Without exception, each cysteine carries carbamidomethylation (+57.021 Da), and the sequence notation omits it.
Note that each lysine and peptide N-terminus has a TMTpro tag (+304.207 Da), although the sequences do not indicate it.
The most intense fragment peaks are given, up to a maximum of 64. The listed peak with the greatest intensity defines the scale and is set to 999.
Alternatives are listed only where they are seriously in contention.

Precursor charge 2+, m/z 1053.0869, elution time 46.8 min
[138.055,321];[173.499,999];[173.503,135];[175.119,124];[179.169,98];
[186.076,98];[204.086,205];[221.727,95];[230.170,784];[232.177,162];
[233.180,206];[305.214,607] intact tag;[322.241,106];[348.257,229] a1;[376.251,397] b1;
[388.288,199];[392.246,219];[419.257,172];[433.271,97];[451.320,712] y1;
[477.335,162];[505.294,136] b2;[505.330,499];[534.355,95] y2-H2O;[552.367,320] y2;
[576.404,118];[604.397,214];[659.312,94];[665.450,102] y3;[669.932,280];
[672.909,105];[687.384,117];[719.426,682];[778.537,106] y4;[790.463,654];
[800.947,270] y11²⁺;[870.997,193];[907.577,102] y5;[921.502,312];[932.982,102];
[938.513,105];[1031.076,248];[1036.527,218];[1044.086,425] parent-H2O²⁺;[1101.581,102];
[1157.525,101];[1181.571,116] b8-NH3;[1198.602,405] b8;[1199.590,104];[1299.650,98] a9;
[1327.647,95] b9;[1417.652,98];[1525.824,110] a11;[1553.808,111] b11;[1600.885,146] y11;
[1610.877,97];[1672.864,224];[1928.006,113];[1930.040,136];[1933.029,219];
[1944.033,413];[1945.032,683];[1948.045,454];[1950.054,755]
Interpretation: AEGTTYRDELLTK - near certain
Elemental formula: C80[13C]14H155N19[15N]4O30
Monoisotopic mass: 2104.1661 Da
Share of listed intensity explained: 28%
Bonds covered: 7 of 12
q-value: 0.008
From protein: AP-3 complex subunit delta-1 (Ap3d1, F7F0K5)
Position in protein: 387-399
Species: Rattus norvegicus

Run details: In terms of species, the sample is from Rattus norvegicus. The sample: material: whole brain. The proteins underwent trypsin digestion. MS2 spectra: HCD, acquired on Orbitrap Fusion.